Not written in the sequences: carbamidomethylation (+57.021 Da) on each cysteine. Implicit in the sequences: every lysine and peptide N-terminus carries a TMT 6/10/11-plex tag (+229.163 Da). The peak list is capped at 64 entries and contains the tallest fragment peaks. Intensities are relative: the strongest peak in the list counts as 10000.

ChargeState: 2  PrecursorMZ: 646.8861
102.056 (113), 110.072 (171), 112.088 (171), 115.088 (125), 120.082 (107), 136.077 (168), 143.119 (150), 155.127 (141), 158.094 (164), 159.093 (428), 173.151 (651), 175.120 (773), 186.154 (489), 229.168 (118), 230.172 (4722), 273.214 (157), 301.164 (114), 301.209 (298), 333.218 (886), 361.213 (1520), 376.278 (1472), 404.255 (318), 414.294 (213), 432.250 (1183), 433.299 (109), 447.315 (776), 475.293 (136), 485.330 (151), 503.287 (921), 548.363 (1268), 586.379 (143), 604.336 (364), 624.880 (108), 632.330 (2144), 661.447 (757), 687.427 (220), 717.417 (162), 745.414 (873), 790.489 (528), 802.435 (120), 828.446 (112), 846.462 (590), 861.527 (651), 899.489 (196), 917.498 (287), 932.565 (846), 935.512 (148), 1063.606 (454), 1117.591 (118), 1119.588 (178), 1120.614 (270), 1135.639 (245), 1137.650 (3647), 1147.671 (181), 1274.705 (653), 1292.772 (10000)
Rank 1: MAAEITAK, near certain, 99%
PTMs: only the fixed ones
Elemental formula: C51[13C]8H103N11[15N]2O16S
Share of listed intensity explained: 73%
Backbone bonds with an ion: 7 of 7
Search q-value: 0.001
Protein: Hypoxanthine-guanine phosphoribosyltransferase (hprT, Q0K6Q4)
Protein positions: 30-37
Precursor neutral mass: 1291.758 Da
Stretches of unproven order: none
Peak annotations:
1292.772  prec
230.172  tag ion
632.330  b4
361.213  b1
376.278  y1
548.363  y3
432.250  b2
503.287  b3
333.218  a1
745.414  b5
932.565  y7
447.315  y2
661.447  y4
861.527  y6
846.462  b6
790.489  y5
604.336  a4
404.255  a2
917.498  b7
899.489  b7-H2O
717.417  a5
475.293  a3
102.056  imm E
828.446  b6-H2O

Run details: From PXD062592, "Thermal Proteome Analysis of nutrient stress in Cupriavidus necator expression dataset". The sample was prepared from Cupriavidus necator H16. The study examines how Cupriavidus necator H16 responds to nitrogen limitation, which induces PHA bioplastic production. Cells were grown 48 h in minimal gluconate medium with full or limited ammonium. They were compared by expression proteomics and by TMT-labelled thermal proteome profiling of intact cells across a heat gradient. The sample: strain: H16; material: cells. The digestion used trypsin. What were the spectra measured on? Q Exactive. Fragment peaks have been charge-reduced to 1+ wherever their charge could be determined.